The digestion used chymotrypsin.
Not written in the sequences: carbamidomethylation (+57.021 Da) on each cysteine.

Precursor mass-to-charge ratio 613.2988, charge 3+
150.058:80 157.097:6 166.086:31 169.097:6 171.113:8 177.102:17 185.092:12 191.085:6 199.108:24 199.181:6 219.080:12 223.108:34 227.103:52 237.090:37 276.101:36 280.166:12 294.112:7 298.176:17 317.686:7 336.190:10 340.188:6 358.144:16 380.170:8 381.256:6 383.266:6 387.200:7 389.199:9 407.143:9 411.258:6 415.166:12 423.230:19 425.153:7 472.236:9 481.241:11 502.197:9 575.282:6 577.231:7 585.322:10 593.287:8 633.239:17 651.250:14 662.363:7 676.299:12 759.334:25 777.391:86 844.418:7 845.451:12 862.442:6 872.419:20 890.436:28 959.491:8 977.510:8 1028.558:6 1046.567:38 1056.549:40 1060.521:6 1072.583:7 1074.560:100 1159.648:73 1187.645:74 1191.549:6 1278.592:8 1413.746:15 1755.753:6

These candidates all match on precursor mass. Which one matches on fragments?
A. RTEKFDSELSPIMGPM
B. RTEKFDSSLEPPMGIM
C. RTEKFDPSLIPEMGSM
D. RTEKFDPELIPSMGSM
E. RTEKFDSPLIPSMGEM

RTEKFDPSLIPEMGSM (C). Compare the matched b and y ions: 5 for A, 5 for B, 13 for C, 9 for D and 9 for E.

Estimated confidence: 0.99
Fragment annotation:
m/z 150.058: y1
m/z 157.097: int(PS-28)
m/z 185.092: int(PS)
m/z 199.108: int(PE-28)
m/z 219.080: y2-18
m/z 227.103: int(PE)
m/z 237.090: y2
m/z 276.101: y3-18
m/z 280.166: int(PSL-18)
m/z 294.112: y3
m/z 298.176: int(PSL)
m/z 340.188: int(IPE)
m/z 358.144: int(PEM)
m/z 387.200: b3
m/z 389.199: b6^2+
m/z 407.143: y4-18
m/z 411.258: int(PSLI)
m/z 415.166: int(PEMG)
m/z 425.153: y4
m/z 472.236: b8-18^2+
m/z 481.241: b8^2+
m/z 502.197: int(PEMGS)
m/z 585.322: b10-18^2+
m/z 633.239: y6-18
m/z 651.250: y6
m/z 662.363: b5
m/z 777.391: b6
m/z 1046.567: a9
m/z 1056.549: b9-18
m/z 1074.560: b9
m/z 1159.648: a10
m/z 1187.645: b10
m/z 1413.746: b12